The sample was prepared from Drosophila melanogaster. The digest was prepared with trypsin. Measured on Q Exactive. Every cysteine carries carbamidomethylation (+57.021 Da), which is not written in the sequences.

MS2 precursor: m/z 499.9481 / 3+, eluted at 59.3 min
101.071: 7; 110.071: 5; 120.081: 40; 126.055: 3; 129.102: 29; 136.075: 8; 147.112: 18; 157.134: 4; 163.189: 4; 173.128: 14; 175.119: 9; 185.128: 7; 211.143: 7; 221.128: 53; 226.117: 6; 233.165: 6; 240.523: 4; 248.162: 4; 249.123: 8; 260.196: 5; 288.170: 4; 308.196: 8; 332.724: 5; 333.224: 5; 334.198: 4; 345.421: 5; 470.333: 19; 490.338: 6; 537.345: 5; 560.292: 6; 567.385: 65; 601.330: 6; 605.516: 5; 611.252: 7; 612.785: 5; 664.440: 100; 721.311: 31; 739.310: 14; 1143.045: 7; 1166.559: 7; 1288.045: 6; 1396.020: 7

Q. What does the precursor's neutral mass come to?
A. Neutral mass: 1496.822 Da; formula: (m/z − 1.00728) × 3.

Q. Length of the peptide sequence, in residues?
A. Its length is 13 residues.

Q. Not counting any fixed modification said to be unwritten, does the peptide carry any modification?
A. Nope.

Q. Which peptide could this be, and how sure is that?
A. TFDKDNIPPPIIK
Estimated probability: 0.99
Other possibilities: none close

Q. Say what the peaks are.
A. 120.08 [F immonium], 129.10 [y1-18], 147.11 [y1], 211.14 [internal IP], 221.13 [a2], 249.12 [b2], 260.20 [y2], 308.20 [internal IPP], 332.72 [y6(2+)], 470.33 [y4], 567.39 [y5], 664.44 [y6], 721.31 [b6]

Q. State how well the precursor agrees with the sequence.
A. The calculated m/z equals 499.9486; accordingly, the error equals -0.9 ppm.

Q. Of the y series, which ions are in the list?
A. y1, y2, y4, y5 and y6.

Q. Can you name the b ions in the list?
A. b2 and b6.

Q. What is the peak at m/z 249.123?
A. m/z 249.123 is identified as b2, representing the first 2 residues (TF), charge 1+.